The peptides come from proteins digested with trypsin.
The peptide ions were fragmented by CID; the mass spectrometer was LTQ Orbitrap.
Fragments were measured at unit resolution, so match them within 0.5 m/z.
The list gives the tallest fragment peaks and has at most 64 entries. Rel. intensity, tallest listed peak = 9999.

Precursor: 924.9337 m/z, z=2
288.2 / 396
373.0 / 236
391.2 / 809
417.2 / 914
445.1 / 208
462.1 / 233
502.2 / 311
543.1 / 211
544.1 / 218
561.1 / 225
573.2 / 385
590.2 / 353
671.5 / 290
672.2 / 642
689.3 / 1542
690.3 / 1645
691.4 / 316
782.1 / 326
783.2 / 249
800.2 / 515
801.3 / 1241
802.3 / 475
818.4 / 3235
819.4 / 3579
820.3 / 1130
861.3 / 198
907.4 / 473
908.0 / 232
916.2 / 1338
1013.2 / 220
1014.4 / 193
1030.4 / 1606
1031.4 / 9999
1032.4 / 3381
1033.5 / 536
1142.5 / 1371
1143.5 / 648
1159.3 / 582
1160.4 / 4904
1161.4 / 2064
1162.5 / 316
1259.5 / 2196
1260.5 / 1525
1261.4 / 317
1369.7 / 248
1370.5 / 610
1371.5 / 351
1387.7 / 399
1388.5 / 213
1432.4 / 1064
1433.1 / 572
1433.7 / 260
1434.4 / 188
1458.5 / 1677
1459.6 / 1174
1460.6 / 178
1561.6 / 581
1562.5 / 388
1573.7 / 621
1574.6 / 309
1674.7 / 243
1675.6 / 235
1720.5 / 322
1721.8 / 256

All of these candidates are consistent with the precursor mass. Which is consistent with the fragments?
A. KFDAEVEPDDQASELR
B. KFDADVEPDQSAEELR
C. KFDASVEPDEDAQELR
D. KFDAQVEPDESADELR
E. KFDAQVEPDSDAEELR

Candidate D.

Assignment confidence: near certain, 99%
Marked peaks:
mz,ion
1031.4,y9+
1160.4,y10+
819.4,y7+
1032.4,y9+ M+1
818.4,b7+
1259.5,y11+
1161.4,y10+ M+1
1458.5,y13+
690.3,y6+
1030.4,b9+
689.3,b6+
1260.5,y11+ M+1
1142.5,b10-NH3+ or y10-H2O+
916.2,p-H2O++
801.3,b7-NH3+ or y7-H2O+
1459.6,y13+ M+1
820.3,y7+ M+1
1432.4,b13+
417.2,y3+
391.2,b3+
1573.7,y14+
1370.5,y12-NH3+
1159.3,b10+
1561.6,b14+
800.2,b7-H2O+
1387.7,y12+
288.2,y2+
1562.5,b14+ M+1
573.2,b5-NH3+
590.2,b5+
1371.5,y12-NH3+ M+1
691.4,y6+ M+1
1574.6,y14+ M+1
1369.7,y12-H2O+
1674.7,b15+
373.0,b3-H2O+
1675.6,b15+ M+1
462.1,b4+
1388.5,y12+ M+1
445.1,b4-NH3+